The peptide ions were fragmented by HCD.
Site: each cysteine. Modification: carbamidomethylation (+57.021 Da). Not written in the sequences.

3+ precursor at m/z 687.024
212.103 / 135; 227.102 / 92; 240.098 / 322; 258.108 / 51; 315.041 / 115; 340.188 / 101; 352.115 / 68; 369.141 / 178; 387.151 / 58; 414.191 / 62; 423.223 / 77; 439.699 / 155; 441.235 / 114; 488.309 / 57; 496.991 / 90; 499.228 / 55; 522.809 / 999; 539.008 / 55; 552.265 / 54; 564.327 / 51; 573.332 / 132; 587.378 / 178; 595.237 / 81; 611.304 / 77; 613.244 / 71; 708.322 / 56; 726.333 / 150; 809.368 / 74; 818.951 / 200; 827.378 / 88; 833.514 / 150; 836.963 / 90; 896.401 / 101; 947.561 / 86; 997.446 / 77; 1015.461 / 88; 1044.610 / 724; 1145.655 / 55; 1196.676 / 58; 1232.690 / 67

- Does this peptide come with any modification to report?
  None to report.

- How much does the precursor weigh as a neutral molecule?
  The m/z less the proton mass (1.00728), all multiplied by 3, is 2058.050 Da.

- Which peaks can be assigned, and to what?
  y4 (488.309) | y5 +V (587.378) | y7 +FV (833.514) | y8 +N (947.561) | y9 +P (1044.610) | y9++ (522.809) | y10 +T (1145.655) | y10++ (573.332) | y11 +S (1232.690) | y15++ (836.963) | b2 +EQ (258.108) | b3 +E (387.151) | b5 +PE (613.244) | b6 +L (726.333) | b7 +T (827.378) | b9 +ST (1015.461) | y10-H2O++ (564.327) | b2-H2O (240.098) | b3-H2O (369.141) | b5-H2O (595.237) | b6-H2O (708.322) | b7-H2O (809.368) | b8-H2O (896.401) | b9-H2O (997.446) | int. PN (212.103) | int. EP (227.102) | int. PEL (340.188) | int. PELT (441.235)

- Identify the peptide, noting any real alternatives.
  1. EQEPELTSTPNFVVEVIK (very high)

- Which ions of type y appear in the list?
  y4, y5, y7, y8, y9, y10, y11 and y15.

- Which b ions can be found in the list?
  b2, b3, b5, b6, b7 and b9.

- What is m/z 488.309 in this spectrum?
  The ion y4 gives the peak at m/z 488.309; it corresponds to the last 4 residues (EVIK), charge 1+.

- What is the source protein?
  Complement component 1 Q subcomponent-binding protein, mitochondrial (C1QBP, Q07021), residues 157 to 174.